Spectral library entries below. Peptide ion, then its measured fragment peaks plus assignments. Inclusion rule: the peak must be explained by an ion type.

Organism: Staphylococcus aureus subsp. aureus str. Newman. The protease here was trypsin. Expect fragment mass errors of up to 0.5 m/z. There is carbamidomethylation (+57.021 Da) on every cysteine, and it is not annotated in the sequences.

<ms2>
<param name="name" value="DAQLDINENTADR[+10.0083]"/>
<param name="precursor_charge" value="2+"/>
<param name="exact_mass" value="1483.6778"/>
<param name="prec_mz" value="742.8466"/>
<m_z>298.24 315.16 428.26 472.29 543.34 586.32 640.99 649.79 656.38 698.42 733.56 811.43 829.40 899.32 942.50 1057.54 1170.61</m_z>
<ab>80 105 113 72 101 105 118 146 240 154 999 73 493 97 252 458 213</ab>
<assignment>"b3-NH3" "b3" "b4" "y4" "b5" "y5" "y11-H2O(2+)" "y11(2+)" "b6" "y6-NH3" "parent-H2O(2+)" "y7-H2O" "y7" "b8" "y8" "y9" "y10"</assignment>
</ms2>
P(correct): 99%

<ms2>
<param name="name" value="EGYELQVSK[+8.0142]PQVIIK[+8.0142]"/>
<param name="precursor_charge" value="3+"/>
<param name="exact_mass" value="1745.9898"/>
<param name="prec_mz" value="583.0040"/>
<m_z>332.18 353.22 421.37 461.17 464.74 512.74 514.23 690.43 699.37 702.26 705.50 780.94 801.29 888.43</m_z>
<ab>193 93 97 458 476 132 999 119 330 114 634 321 202 111</ab>
<assignment>"b3-H2O" "y6(2+)" "y7(2+)" "b4-H2O" "y8(2+)" "b9-H2O(2+)" "y9(2+)" "y12-H2O(2+)" "y12(2+)" "b6-H2O" "y6" "y13(2+)" "b7-H2O or y14-NH3(2+)" "b8-H2O"</assignment>
</ms2>
P(correct): 99%

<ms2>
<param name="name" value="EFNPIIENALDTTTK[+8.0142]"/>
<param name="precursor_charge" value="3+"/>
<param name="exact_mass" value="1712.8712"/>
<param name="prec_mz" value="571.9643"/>
<m_z>357.44 373.15 458.38 479.23 500.73 514.79 548.45 557.33 562.64 583.48 614.20 653.40 662.42 686.45 696.53 714.38 757.59 771.54 871.68 1028.63</m_z>
<ab>85 337 178 128 219 306 213 347 337 160 85 214 520 639 257 999 108 85 90 91</ab>
<assignment>"y3" "b3-H2O" "y4" "b8(2+)" "y9(2+)" "b9(2+)" "y10-H2O(2+)" "y10(2+)" "b10-H2O(2+)" "b5-H2O" "y11(2+)" "y12-H2O(2+)" "y12(2+)" "y6" "b6-H2O" "b6" "y7" "b14-H2O(2+)" "y8" "b9"</assignment>
</ms2>
P(correct): 99%